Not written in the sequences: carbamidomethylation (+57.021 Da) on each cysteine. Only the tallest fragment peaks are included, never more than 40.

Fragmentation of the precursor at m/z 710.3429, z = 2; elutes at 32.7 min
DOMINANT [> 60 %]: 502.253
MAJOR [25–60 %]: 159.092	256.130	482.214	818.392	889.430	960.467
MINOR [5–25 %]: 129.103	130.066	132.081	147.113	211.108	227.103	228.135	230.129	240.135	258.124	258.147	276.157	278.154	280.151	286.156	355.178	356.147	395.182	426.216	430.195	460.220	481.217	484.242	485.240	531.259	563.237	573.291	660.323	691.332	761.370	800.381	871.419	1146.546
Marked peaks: 147.113 is y1 +K, 276.157 is y2 +E, 502.253 is y4 +PE, 573.291 is y5 +A, 660.323 is y6 +S, 761.370 is y7 +T, 818.392 is y8 +G, 889.430 is y9 +A, 960.467 is y10 +A, 1146.546 is y11 +W, 460.220 is b4, 531.259 is b5 +A, 129.103 is y1-H2O, 258.147 is y2-H2O, 484.242 is y4-H2O, 800.381 is y8-H2O, 871.419 is y9-H2O, 256.130 is b3-H2O, 227.103 is int PE, 230.129 is int WA-CO, 258.124 is int WA, 286.156 is int VW, 356.147 is int PEE, 159.092 is immonium W
Rank 1: SSVWAAGTSAPEEK 99%
Calculated monoisotopic mass: 1418.6678 Da; Share of listed intensity explained: 74%; Backbone bonds with an ion: 10 of 13; Source protein: Serine/threonine-protein phosphatase 6 regulatory subunit 2 (PPP6R2, O75170); Order not shown by the fragments: S1-V3, P11-E12

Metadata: Sample: Homo sapiens. The spectra were recorded with HCD fragmentation.